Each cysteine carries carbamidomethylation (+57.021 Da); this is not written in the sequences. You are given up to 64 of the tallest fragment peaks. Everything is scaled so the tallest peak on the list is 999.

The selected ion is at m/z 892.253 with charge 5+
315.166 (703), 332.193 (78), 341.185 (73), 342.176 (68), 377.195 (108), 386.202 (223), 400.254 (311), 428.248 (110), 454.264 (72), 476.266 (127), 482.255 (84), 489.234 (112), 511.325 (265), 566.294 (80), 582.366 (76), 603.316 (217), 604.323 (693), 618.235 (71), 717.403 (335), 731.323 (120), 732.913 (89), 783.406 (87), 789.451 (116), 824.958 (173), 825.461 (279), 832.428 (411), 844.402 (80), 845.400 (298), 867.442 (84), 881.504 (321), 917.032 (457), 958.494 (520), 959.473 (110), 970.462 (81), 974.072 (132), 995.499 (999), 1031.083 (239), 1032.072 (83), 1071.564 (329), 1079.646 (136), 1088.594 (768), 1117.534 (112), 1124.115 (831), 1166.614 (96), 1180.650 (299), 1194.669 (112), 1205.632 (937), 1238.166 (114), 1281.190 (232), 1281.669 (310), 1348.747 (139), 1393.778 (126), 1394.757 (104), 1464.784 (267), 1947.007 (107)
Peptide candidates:
#1 KVPEDFEIITSNDSTIALYTRPNMTSISQPIYDLGAVAMR, 90%
Elemental formula: C196H314N50O64S2 | Intensity explained: 40% | Species: Streptococcus mutans | Order taken from the database: K1-E4, D5-E7, T10-Q29, P30-I31, G35-A36, A38-R40
What each peak is:
ion	m/z
y_3+	377.195
y_4+	476.266
y_6+	604.323
y_7+	717.403
y_8+	832.428
y_9+	995.499
y_11+	1205.632
y_11++	603.316
b_4+	454.264
b_7+	845.400
b_8+	958.494
b_9+	1071.564
internal PIYD	489.234
internal PEDFE	618.235
internal PEDFEI	731.323
Further peaks fit a co-eluting peptide: ISNLADDLALALAAQDVRIEAPIPGK/3 at m/z 892.17, with b_3+ 315.166, b_4+ 428.248, y_5+ 511.325, y_10+ 1079.646, y_13+ 1393.778

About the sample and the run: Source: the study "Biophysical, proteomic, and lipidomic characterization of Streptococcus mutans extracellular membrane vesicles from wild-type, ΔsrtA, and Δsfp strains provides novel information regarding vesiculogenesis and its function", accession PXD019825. Organism(s): Streptococcus mutans serotype C. The sample: material: cytoplasmic membrane; medium: Terleckyj defined medium; genotype: wild type. Protease used: trypsin. MS instrument: Q Exactive HF.